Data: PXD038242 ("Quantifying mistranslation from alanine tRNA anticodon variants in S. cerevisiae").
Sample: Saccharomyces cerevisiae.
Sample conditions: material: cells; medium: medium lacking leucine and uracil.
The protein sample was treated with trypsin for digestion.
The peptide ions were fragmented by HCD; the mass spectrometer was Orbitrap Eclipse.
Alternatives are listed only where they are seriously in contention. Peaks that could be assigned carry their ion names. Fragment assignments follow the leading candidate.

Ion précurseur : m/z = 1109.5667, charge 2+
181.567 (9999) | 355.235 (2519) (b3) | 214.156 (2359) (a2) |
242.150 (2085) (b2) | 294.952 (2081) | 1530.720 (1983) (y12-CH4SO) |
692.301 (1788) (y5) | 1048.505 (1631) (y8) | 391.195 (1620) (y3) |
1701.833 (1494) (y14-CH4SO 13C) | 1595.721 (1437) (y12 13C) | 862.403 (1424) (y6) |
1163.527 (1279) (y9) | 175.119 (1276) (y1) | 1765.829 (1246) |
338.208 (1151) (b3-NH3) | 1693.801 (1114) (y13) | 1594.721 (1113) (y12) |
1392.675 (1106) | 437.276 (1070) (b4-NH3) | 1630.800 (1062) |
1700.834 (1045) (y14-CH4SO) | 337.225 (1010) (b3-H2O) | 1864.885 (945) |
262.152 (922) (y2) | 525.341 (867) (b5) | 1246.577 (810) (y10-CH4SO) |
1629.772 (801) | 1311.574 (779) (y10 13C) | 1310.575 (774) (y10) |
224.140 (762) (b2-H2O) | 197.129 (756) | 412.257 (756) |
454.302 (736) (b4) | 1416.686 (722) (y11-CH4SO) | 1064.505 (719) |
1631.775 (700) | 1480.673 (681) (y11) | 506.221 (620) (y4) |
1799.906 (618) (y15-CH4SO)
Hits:
- QLIVAVNK[Acetyl]M[Oxidation]DSVK[Acetyl]WDESR	0.90
Modified residues: acetylation on K8, oxidation on M9 and acetylation on K13 | Calculated mass: 2217.1100 Da | Matched intensity: 64% | Bond coverage: 15 of 17 | Taxon: Saccharomyces cerevisiae | Neutral mass: 2217.119 Da